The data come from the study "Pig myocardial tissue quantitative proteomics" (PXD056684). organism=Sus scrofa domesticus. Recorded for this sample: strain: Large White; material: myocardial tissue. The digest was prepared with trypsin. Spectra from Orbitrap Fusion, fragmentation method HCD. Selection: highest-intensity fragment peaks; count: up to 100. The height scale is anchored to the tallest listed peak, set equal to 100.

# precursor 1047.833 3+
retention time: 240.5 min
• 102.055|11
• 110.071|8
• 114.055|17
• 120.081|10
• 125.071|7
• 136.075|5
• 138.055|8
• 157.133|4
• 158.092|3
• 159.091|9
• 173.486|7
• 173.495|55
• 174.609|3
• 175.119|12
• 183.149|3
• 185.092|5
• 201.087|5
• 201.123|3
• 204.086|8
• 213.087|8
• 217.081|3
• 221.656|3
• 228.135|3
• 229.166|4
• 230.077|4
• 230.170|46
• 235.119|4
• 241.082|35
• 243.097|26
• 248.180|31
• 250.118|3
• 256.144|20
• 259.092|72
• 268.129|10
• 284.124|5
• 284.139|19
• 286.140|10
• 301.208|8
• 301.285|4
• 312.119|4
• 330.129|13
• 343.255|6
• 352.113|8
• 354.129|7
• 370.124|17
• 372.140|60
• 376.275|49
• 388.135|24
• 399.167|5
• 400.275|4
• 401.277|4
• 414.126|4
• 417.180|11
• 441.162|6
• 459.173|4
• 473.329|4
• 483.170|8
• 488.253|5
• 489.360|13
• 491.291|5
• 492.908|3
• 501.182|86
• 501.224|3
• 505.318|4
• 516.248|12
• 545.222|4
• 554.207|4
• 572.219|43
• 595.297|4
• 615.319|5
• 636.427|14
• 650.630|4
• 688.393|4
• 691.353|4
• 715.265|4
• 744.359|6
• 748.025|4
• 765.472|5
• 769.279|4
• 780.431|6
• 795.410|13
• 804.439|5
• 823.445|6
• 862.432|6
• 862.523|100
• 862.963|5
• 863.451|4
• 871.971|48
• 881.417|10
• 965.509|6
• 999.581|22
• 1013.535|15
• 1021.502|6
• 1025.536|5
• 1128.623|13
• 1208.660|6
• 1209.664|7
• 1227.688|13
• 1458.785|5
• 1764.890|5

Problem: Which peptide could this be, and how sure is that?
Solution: (+42.01)-AEEEALGGDSDPWPSTMVVEHPEFLK(+229.16)
Confidence in the match: secure, 99%

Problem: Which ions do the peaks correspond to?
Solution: 862.523 (y5), 501.182 (b4), 259.092 (internal EE), 372.140 (b3), 376.275 (y1), 871.971 (y13^2+), 230.170 (cleaved tag), 572.219 (b5), 241.082 (internal EE-18), 243.097 (b2), 388.135 (internal EEE), 999.581 (y6), 256.144 (internal PW-28), 284.139 (internal PW), 370.124 (internal EEE-18), 114.055 (b1), 1013.535 (y15^2+), 636.427 (y3), 1128.623 (y7), 1227.688 (y8), 489.360 (y2), 330.129 (internal EEA), 516.248 (internal PSTMV), 102.055 (Imm-E), 417.180 (internal PSTM), 268.129 (internal PST-18), 120.081 (Imm-F), 286.140 (internal PST), 159.091 (Imm-W), 110.071 (Imm-H), 213.087 (internal DP), 483.170 (b4-18), 354.129 (b3-18), 823.445 (y12^2+), 765.472 (y4), 491.291 (y6-18^2+), 862.963 (y13-18^2+), 185.092 (internal PS), 615.319 (internal PSTMVV), 201.087 (internal EA), 399.167 (internal DPW), 863.451 (y13-17^2+), 459.173 (internal EEEA), 312.119 (internal EEA-18), 554.207 (b5-18), 230.077 (internal GGD), 235.119 (internal HP), 228.135 (internal LGG)

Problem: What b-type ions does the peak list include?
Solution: b1, b2, b3, b4 and b5.